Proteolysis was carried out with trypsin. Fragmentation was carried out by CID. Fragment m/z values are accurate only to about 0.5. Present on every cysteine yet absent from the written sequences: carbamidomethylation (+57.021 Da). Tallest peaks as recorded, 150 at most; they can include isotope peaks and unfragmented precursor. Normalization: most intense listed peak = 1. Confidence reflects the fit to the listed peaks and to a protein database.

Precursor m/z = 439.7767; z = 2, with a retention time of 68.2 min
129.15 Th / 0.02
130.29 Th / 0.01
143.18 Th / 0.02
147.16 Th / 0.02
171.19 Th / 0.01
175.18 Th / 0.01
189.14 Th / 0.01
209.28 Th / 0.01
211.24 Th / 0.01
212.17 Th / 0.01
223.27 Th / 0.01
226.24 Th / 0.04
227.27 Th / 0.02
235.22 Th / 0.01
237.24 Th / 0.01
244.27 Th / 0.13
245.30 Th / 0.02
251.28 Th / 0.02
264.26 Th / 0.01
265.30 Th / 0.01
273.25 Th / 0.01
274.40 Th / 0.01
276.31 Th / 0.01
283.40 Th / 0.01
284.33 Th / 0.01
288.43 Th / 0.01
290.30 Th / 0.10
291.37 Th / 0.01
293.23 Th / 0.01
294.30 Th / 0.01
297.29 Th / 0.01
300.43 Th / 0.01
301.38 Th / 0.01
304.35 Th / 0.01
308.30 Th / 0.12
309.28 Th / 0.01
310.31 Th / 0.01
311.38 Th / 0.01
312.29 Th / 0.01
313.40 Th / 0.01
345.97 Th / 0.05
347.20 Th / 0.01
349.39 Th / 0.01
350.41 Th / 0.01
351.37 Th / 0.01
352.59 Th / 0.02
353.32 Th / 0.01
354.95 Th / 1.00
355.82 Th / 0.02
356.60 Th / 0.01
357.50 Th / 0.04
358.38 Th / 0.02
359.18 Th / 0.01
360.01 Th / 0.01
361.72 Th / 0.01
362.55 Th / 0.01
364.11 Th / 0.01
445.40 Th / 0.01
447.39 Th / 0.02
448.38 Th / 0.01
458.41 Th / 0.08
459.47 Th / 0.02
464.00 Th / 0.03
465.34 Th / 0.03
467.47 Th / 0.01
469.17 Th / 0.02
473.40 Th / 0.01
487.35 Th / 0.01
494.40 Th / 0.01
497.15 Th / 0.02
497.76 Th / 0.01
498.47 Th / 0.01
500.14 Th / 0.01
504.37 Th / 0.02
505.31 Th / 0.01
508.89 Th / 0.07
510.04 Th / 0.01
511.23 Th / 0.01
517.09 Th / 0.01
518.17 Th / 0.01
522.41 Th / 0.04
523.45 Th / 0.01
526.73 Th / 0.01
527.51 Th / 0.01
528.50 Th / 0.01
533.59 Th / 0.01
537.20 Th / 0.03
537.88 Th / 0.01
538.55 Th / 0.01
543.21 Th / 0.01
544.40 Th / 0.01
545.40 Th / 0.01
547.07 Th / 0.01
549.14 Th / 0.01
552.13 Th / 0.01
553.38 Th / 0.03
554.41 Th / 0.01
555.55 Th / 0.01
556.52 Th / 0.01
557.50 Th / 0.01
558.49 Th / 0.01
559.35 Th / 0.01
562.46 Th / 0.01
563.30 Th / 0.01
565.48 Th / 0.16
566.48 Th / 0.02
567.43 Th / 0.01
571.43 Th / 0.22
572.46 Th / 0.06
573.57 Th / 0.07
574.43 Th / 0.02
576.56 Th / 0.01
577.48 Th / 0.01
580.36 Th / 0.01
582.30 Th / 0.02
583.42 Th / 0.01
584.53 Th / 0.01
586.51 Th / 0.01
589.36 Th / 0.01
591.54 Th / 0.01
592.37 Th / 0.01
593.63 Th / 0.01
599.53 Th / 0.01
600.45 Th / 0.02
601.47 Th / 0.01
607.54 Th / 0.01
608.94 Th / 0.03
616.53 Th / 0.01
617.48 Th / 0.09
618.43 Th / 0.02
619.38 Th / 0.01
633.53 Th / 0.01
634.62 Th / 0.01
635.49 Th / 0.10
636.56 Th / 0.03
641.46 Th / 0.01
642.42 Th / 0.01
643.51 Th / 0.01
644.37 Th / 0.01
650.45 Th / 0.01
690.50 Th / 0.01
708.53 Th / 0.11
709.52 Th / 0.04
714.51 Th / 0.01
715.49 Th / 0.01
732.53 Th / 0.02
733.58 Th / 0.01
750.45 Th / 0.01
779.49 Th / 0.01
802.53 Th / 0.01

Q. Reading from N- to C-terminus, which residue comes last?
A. Lysine, i.e. K.

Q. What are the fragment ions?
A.
ion	m/z
y6++	354.95
y5	571.43
y2	244.27
b3	308.30
y6	708.53
b6	635.49
b3-H2O	290.30
b6-H2O	617.48
y4	458.41
y5 iso1	572.46
y6 iso1	709.52
y2-H2O	226.24
b5	522.41
y5-H2O	553.38
b6 iso1	636.56
y4 iso1	459.47
b6-H2O iso1	618.43
a2	143.18
b5 iso1	523.45
y5-H2O iso1	554.41

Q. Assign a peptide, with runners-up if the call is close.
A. GIHLTLPK - almost certain

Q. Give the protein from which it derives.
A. Glycerol-3-phosphate dehydrogenase (B9G79_17285, A0A1Z3NCN3, Bdellovibrio bacteriovorus), residues 255 to 262; number of other genes with the same peptide: 2.

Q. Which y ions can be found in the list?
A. y2, y4, y5 and y6.

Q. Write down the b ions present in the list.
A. b3, b5 and b6.